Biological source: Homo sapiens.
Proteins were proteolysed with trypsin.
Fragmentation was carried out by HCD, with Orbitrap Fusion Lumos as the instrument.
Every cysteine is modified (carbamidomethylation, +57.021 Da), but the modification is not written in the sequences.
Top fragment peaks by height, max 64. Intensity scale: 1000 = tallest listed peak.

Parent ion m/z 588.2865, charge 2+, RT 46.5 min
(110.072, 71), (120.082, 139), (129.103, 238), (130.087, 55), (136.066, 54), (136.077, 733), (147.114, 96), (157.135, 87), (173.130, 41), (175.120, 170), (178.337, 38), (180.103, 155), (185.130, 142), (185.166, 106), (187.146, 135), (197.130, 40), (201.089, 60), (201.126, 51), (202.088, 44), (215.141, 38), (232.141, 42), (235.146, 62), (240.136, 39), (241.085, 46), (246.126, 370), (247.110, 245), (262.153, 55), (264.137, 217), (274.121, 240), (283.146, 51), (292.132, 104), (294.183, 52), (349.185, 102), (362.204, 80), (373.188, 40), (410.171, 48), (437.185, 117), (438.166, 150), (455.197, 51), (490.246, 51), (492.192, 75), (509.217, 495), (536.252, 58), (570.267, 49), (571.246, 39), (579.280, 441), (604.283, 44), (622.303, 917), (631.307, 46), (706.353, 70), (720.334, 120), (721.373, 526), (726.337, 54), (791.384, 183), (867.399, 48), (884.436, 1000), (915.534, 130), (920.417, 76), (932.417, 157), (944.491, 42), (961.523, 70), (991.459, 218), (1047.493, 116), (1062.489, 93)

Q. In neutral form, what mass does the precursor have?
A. 1174.558 Da, obtained as 2 × (m/z − 1.00728).

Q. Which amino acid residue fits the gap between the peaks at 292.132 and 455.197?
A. A difference of 163.065 is observed; it matches tyrosine (Y), residue mass 163.063.

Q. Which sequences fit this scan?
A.
#1 QYYVLCSSR | 0.99

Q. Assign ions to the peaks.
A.
- y7, 884.44
- y5, 622.30
- immonium Y, 136.08
- y6, 721.37
- y4, 509.22
- precursor-H2O^2+, 579.28
- b2-H2O, 274.12
- a2, 264.14
- y1, 175.12
- b3-NH3, 438.17
- b3-H2O, 437.19
- y8, 1047.49
- b2, 292.13
- y3, 349.19
- y4-NH3, 492.19
- b4-H2O, 536.25
- y2, 262.15
- b3, 455.20

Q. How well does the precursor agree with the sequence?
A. Using the theoretical m/z of 588.2793, one obtains an error of +12.2 ppm.

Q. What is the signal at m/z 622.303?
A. m/z 622.303, ion y5, the last 5 residues (LCSSR), charge 1+.

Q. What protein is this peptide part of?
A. ATP-dependent RNA helicase DDX19A (DDX19A, Q9NUU7), residues 308 to 316 (shared; other genes: 1).

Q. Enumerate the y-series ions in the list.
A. y1, y2, y3, y4, y5, y6, y7 and y8.